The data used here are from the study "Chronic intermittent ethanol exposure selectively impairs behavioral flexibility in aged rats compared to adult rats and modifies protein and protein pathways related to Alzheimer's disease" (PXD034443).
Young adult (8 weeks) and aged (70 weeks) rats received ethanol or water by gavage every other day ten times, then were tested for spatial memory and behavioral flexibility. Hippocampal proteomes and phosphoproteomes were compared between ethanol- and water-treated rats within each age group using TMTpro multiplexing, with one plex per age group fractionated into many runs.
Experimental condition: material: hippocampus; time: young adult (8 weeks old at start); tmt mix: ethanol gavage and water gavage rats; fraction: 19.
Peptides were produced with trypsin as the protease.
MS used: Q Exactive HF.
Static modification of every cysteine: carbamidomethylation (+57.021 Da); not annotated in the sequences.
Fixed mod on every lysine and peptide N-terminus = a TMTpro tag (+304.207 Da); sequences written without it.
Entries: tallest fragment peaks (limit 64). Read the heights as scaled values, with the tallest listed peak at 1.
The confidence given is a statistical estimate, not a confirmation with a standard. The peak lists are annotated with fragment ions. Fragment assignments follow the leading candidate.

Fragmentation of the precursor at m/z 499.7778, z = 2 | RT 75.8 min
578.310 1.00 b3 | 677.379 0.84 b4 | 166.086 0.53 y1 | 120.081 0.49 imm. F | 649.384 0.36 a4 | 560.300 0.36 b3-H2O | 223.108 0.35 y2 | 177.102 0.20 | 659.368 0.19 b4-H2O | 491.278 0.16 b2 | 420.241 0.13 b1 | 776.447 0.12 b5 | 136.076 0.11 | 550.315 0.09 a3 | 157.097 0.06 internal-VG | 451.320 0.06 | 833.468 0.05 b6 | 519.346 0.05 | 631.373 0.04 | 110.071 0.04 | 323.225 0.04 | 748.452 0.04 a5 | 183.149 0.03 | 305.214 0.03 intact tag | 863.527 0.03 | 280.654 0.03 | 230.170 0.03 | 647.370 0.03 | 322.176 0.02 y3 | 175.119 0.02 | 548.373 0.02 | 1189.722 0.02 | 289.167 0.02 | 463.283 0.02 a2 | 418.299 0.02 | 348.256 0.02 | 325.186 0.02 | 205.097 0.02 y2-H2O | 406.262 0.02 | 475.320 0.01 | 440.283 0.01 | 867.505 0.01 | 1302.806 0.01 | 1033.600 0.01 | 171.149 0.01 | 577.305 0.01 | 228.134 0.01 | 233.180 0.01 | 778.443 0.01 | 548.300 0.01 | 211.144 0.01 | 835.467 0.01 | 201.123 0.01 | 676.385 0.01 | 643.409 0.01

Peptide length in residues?
The peptide is 7 residues long.

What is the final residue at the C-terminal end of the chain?
F (phenylalanine).

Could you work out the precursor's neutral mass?
From (m/z − 1.00728) × 2 we get 997.541 Da.

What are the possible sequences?
DASVVGF
Match confidence: very high

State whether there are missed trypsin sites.
Zero missed sites.